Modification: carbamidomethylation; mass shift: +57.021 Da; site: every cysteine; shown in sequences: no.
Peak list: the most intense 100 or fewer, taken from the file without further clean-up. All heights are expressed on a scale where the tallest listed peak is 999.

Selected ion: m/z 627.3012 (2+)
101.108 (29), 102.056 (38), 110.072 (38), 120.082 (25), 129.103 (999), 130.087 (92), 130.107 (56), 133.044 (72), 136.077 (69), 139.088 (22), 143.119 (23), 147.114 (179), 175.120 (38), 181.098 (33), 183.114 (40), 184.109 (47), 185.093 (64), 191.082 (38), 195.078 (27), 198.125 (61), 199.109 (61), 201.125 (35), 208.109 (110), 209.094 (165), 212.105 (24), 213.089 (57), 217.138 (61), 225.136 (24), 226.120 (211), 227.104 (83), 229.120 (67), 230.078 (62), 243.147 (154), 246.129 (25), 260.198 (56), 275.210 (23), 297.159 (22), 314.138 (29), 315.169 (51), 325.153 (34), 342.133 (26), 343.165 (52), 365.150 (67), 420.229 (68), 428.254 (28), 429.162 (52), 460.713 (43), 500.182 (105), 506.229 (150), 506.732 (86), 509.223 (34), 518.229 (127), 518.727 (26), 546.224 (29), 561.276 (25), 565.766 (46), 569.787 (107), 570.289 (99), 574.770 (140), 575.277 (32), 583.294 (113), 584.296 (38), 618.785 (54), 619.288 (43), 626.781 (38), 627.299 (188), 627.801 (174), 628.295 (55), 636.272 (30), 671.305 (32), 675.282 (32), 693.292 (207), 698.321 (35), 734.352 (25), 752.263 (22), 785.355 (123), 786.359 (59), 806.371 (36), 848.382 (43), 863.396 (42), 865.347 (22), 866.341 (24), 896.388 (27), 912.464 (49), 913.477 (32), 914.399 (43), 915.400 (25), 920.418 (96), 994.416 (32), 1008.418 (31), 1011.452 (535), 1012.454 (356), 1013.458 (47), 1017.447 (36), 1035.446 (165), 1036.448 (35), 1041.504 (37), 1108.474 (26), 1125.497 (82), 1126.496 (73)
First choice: KNPESN(+0.98)YCLK, 99%
Cleavages seen: 9 of 9
Order not fixed by the main ion series: none
Assignments:
147.11 → y1 +K
260.20 → y2 +L
420.23 → y3 +C
583.29 → y4 +Y
698.32 → y5 +N(+0.98)
785.36 → y6 +S
914.40 → y7 +E
1011.45 → y8 +P
506.23 → y8^2
1125.50 → y9 +N
243.15 → b2 +KN
671.31 → b6
129.10 → y1-H2O
130.09 → y1-NH3
896.39 → y7-H2O
1108.47 → y9-NH3
225.14 → b2-H2O
226.12 → b2-NH3
101.11 → a1
618.79 → precursor-NH3^2
627.30 → precursor^2
314.14 → internal-PES
429.16 → internal-PESN(+0.98)
752.26 → internal-PESN(+0.98)YC
102.06 → Imm-E
133.04 → Imm-C(cam)
136.08 → Imm-Y
130.11 → y1-H2O M+1
506.73 → y8^2 M+1
584.30 → y4 M+1
619.29 → precursor-NH3^2 M+1
627.80 → precursor^2 M+1
786.36 → y6 M+1
915.40 → y7 M+1
1012.45 → y8 M+1
1013.46 → y8 M+2
1126.50 → y9 M+1

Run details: Sample from Homo sapiens. Sample details: method: Q Exactive, LC-MS/MS. Fragmentation | HCD.